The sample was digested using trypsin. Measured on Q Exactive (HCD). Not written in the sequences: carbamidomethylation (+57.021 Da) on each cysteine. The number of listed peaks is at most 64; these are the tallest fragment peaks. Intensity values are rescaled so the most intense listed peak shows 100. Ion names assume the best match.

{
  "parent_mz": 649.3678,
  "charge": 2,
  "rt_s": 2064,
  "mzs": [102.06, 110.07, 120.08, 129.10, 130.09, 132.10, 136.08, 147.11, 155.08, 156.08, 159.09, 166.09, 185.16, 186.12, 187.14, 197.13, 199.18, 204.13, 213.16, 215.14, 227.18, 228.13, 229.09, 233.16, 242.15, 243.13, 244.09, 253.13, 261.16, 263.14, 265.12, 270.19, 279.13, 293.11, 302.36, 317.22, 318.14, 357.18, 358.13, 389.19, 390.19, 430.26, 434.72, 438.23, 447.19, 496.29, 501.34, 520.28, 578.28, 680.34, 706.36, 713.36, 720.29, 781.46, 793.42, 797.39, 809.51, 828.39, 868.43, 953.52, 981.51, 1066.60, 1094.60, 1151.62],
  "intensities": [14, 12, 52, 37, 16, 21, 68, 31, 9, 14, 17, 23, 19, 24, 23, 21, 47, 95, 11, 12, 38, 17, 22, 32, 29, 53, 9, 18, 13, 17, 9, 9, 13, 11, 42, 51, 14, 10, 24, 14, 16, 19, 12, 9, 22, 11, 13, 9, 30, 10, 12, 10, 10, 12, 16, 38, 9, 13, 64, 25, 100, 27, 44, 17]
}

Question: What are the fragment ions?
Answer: 147.11 y1 +K, 204.13 y2 +G, 317.22 y3 +I, 501.34 y5 +AI, 270.19 b2 +RL, 496.29 b4 +PE, 797.39 b6 +WD, 868.43 b7 +A, 434.72 b7 2+, 981.51 b8 +I, 1094.60 b9 +I, 1151.62 b10 +G, 129.10 y1-H2O, 130.09 y1-NH3, 186.12 y2-H2O, 390.19 b6-H2O 2+, 953.52 a8, 1066.60 a9, 102.06 imm E, 159.09 imm W

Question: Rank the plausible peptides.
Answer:
1) RLPEWDAIIGK	secure, 99%

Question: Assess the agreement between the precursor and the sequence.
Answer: Against the calculated m/z of 649.3668, the error is +1.6 ppm.

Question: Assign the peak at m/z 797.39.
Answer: The peak at m/z 797.39 belongs to b6, i.e. the first 6 residues (RLPEWD), charge 1+.

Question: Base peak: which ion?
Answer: Peak m/z 981.51 -> b8: the first 8 residues (RLPEWDAI), charge 1+.